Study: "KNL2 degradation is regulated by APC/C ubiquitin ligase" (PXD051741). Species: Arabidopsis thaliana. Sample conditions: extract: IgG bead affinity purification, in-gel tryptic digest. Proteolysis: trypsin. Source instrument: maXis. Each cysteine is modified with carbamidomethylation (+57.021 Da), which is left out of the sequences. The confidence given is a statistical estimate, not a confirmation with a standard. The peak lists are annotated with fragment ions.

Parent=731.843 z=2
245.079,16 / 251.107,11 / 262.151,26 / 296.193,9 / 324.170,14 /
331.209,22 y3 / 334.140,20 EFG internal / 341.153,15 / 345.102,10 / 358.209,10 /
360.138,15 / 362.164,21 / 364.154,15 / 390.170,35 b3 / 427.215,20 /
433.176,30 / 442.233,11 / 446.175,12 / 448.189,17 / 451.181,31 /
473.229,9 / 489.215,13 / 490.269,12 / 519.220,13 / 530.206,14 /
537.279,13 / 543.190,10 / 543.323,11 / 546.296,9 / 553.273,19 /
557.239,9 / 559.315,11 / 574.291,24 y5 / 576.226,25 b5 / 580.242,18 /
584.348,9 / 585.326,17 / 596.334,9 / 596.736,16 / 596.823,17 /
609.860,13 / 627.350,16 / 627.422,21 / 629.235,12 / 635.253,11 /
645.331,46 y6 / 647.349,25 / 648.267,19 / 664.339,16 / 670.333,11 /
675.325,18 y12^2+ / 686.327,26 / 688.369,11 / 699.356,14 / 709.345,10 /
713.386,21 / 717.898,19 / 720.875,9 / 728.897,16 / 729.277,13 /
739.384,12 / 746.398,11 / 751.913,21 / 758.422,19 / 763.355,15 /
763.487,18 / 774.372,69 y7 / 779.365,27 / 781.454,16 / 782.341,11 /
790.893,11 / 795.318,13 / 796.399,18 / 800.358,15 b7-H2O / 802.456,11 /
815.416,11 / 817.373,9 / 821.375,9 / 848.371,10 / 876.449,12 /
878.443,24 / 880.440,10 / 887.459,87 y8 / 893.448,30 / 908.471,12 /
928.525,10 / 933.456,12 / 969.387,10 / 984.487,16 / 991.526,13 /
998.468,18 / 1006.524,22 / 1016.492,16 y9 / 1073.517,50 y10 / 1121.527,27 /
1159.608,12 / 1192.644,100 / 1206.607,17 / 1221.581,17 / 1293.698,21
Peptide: (+42.01)-AEFGELEAQDGVR, probability 99%
Elemental formula: C62H95N17O24; Share of listed intensity explained: 23%; Measured neutral mass: 1461.671 Da